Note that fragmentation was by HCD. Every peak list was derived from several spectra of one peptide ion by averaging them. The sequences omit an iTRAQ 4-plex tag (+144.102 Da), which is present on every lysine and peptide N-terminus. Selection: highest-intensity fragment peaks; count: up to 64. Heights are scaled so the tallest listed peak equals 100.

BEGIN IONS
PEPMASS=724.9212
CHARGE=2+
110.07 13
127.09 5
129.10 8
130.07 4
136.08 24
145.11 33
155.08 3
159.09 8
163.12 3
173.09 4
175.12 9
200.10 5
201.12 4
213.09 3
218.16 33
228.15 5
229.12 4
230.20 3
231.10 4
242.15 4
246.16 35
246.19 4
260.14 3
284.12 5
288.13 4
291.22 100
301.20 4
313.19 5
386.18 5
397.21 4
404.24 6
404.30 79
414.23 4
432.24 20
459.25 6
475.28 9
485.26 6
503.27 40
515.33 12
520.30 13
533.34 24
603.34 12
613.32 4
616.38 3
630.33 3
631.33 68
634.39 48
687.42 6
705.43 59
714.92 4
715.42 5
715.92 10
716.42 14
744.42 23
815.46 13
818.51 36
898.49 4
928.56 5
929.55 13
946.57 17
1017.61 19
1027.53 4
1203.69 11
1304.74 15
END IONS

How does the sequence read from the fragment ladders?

Since the precursor at m/z 724.9212 has charge 2+, its neutral mass is 1447.828 Da.

y ladder (C-terminus first), start = water + proton (19.018):
y1 291.22: +272.20 = K(+144.10)
y2 404.30: +113.08 = L/I
y3 533.34: +129.04 = E
y4 634.39: +101.05 = T
y5 705.43: +71.04 = A
y6 818.51: +113.08 = L/I
y7 946.57: +128.06 = Q
y8 1017.61: +71.04 = A
y9 1203.69: +186.08 = W
Delta mass, final y ion to intact peptide (MH+): 245.15 = T with the terminal +144.10

Reading from the N-terminal end, the b series starts at a proton (1.007):
b1 246.16: +245.15 = T with the terminal +144.10
b2 432.24: +186.08 = W
b3 503.27: +71.03 = A
b4 631.33: +128.06 = Q
b5 744.42: +113.09 = L/I
b6 815.46: +71.04 = A

Spectrum assigned to TWAQLATELK (calc. 1447.828 Da). The masses do not tell L from I, so that choice is not read from the ladders.

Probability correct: 99%
Peak annotations: 291.22 -> y1 | 404.30 -> y2 | 533.34 -> y3 | 634.39 -> y4 | 705.43 -> y5 | 818.51 -> y6 | 946.57 -> y7 | 1017.61 -> y8 | 1203.69 -> y9 | 246.16 -> b1 | 432.24 -> b2 | 503.27 -> b3 | 631.33 -> b4 | 744.42 -> b5 | 815.46 -> b6 | 515.33 -> y3-18 | 616.38 -> y4-18 | 687.42 -> y5-18 | 928.56 -> y7-18 | 929.55 -> y7-17 | 414.23 -> b2-18 | 485.26 -> b3-18 | 613.32 -> b4-18 | 898.49 -> b7-18 | 1027.53 -> b8-18 | 218.16 -> a1 | 404.24 -> a2 | 475.28 -> a3 | 603.34 -> a4 | 716.42 -> a5 | 715.92 -> prec-18^2 | 155.08 -> int AT-18 | 173.09 -> int AT | 200.10 -> int AQ | 213.09 -> int TE-18 | 231.10 -> int TE | 242.15 -> int QL | 313.19 -> int AQL | 386.18 -> int WAQ | 159.09 -> imm W | 145.11 -> cleaved tag